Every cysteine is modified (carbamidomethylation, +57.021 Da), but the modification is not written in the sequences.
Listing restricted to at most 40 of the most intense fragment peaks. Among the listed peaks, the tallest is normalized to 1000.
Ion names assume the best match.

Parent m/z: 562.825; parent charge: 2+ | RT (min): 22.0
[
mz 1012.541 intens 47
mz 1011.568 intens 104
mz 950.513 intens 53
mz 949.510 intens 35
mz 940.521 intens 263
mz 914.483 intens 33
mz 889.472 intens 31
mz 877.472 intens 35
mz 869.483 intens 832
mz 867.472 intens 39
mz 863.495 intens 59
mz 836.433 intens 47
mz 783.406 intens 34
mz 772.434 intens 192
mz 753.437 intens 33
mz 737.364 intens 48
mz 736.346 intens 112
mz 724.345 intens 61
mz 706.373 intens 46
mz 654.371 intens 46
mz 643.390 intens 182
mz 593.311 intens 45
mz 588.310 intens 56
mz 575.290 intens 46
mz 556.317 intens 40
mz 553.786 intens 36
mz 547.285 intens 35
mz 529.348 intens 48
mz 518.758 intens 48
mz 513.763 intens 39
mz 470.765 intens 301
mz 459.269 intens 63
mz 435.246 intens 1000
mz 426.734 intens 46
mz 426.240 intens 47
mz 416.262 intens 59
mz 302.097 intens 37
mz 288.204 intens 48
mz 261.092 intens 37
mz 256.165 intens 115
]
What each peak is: 288.20 [y2+]; 416.26 [y3+]; 529.35 [y4+]; 643.39 [y5+]; 772.43 [y6+]; 869.48 [y7+]; 435.25 [y7++]; 940.52 [y8+]; 470.77 [y8++]; 1011.57 [y9+]; 256.17 [b3+]; 426.24 [y7-H2O++]; 426.73 [y7-NH3++]
Candidate: LAAPENLQLR, 99%
PTMs: none
Chemical formula: C49H85N15O15
Species: Myxococcus xanthus
Neutral mass: 1123.635 Da
Cleavage: one end was not made by the enzyme
Residues the ladder does not order: L9-R10

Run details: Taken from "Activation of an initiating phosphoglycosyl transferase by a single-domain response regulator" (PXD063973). The sample was prepared from Myxococcus xanthus DK 1622. Sample conditions: strain: DK1622 background; material: cells. Proteins were subjected to digestion with trypsin. Instrument used: Orbitrap Exploris 480. Fragmentation used: HCD.